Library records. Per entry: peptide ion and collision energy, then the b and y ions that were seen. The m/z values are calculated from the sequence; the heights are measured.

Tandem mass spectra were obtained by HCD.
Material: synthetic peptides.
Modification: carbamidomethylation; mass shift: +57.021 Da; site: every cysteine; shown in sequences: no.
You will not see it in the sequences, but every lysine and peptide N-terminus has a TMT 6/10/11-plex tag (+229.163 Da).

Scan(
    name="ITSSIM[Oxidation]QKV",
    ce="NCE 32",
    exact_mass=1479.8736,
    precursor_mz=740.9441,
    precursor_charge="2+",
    peaks=[(343.254, 1000, "b1"), (444.302, 280, "b2"), (475.344, 210, "y2"), (531.334, 160, "b3"), (603.403, 160, "y3"), (618.366, 190, "b4"), (682.405, 390, "b8^2"), (731.450, 330, "b5"), (750.438, 130, "y4"), (863.522, 60, "y5"), (950.554, 70, "y6"), (1006.544, 60, "b7"), (1037.586, 100, "y7"), (1138.634, 240, "y8")]
)

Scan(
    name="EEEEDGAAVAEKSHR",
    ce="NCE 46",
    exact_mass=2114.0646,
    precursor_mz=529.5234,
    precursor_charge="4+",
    peaks=[(175.119, 600, "y1"), (312.178, 90, "y2"), (319.521, 10, "y6^3"), (359.213, 490, "b1"), (378.738, 240, "y4^2"), (399.210, 100, "y3"), (443.259, 230, "y5^2"), (478.777, 1000, "y6^2"), (488.255, 960, "b2"), (528.312, 640, "y7^2"), (563.830, 630, "y8^2"), (599.349, 180, "y9^2"), (617.298, 990, "b3"), (627.859, 340, "y10^2"), (685.373, 180, "y11^2"), (746.341, 330, "b4"), (756.468, 30, "y4"), (861.368, 110, "b5"), (885.510, 30, "y5"), (918.389, 180, "b6"), (956.547, 70, "y6"), (989.426, 50, "b7"), (1055.616, 20, "y7"), (1060.463, 20, "b8")]
)

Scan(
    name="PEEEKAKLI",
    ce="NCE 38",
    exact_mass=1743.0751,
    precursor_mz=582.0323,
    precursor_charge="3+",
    peaks=[(132.102, 75, "y1"), (456.266, 575, "b2"), (515.873, 813, "y5^2"), (536.308, 388, "b5^2"), (571.827, 263, "b6^2"), (580.394, 662, "y6^2"), (585.308, 613, "b3"), (602.444, 388, "y3"), (644.916, 1000, "y7^2"), (673.481, 288, "y4"), (709.437, 400, "y8^2"), (714.351, 275, "b4")]
)

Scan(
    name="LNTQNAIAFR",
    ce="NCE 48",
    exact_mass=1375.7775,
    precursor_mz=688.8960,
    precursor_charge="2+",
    peaks=[(175.119, 1000, "y1"), (322.187, 180, "y2"), (343.254, 530, "b1"), (393.224, 210, "y3"), (457.297, 630, "b2"), (506.309, 120, "y4"), (558.345, 330, "b3"), (577.346, 150, "y5"), (686.403, 600, "b4"), (691.389, 140, "y6"), (800.446, 720, "b5"), (819.447, 90, "y7"), (871.484, 350, "b6"), (920.495, 60, "y8"), (984.568, 50, "b7"), (1034.538, 120, "y9")]
)

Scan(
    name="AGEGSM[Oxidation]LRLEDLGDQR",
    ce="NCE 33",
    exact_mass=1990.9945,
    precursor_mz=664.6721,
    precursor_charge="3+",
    peaks=[(175.119, 160, "y1"), (301.207, 50, "b1"), (303.178, 1000, "y2"), (358.229, 30, "b2"), (475.226, 30, "y4"), (487.271, 70, "b3"), (544.293, 40, "b4"), (588.310, 210, "y5"), (607.828, 20, "y10^2"), (631.325, 100, "b5"), (702.853, 60, "b11^2"), (703.337, 80, "y6"), (778.360, 60, "b6"), (832.380, 50, "y7"), (845.419, 60, "b14^2"), (846.404, 20, "y15^2"), (909.449, 10, "b15^2"), (945.464, 60, "y8")]
)

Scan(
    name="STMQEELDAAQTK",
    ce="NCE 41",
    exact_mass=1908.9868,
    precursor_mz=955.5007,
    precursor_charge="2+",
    peaks=[(317.202, 870, "b1"), (376.276, 880, "y1"), (418.250, 1000, "b2"), (477.323, 720, "y2"), (549.290, 660, "b3"), (605.382, 310, "y3"), (676.419, 270, "y4"), (677.349, 560, "b4"), (747.456, 440, "y5"), (806.392, 490, "b5"), (862.483, 140, "y6"), (935.434, 460, "b6"), (975.567, 80, "y7"), (1048.518, 100, "b7"), (1104.610, 50, "y8"), (1163.545, 470, "b8"), (1233.652, 40, "y9"), (1234.582, 130, "b9"), (1305.619, 50, "b10"), (1433.678, 20, "b11")]
)

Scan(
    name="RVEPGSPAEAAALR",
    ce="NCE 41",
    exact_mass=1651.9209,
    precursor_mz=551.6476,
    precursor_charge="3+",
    peaks=[(175.119, 890, "y1"), (193.639, 250, "b1^2"), (243.174, 50, "b2^2"), (288.203, 100, "y2"), (307.695, 740, "b3^2"), (356.221, 150, "b4^2"), (359.240, 150, "y3"), (384.732, 310, "b5^2"), (386.271, 160, "b1"), (399.727, 130, "y8^2"), (428.248, 340, "b6^2"), (430.277, 330, "y4"), (476.774, 140, "b7^2"), (485.340, 60, "b2"), (501.314, 910, "y5"), (512.293, 410, "b8^2"), (520.280, 20, "y11^2"), (576.814, 1000, "b9^2"), (612.333, 690, "b10^2"), (614.382, 250, "b3"), (630.357, 750, "y6"), (647.851, 240, "b11^2"), (683.370, 110, "b12^2"), (701.394, 920, "y7"), (768.457, 170, "b5"), (798.447, 680, "y8"), (855.489, 250, "b6"), (885.479, 90, "y9"), (942.500, 110, "y10"), (1023.578, 50, "b8"), (1039.553, 330, "y11"), (1152.621, 60, "b9"), (1168.596, 20, "y12"), (1267.664, 30, "y13"), (1294.695, 20, "b11")]
)

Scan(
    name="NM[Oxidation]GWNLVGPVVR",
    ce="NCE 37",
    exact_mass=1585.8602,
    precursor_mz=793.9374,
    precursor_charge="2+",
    peaks=[(175.119, 1000, "y1"), (274.187, 111, "y2"), (344.213, 825, "b1"), (470.309, 175, "y4"), (527.330, 540, "y5"), (626.398, 286, "y6"), (739.482, 206, "y7"), (848.392, 254, "b5"), (853.525, 349, "y8"), (961.476, 302, "b6"), (1039.605, 222, "y9"), (1060.545, 175, "b7"), (1096.626, 778, "y10"), (1117.566, 95, "b8"), (1412.756, 79, "b11")]
)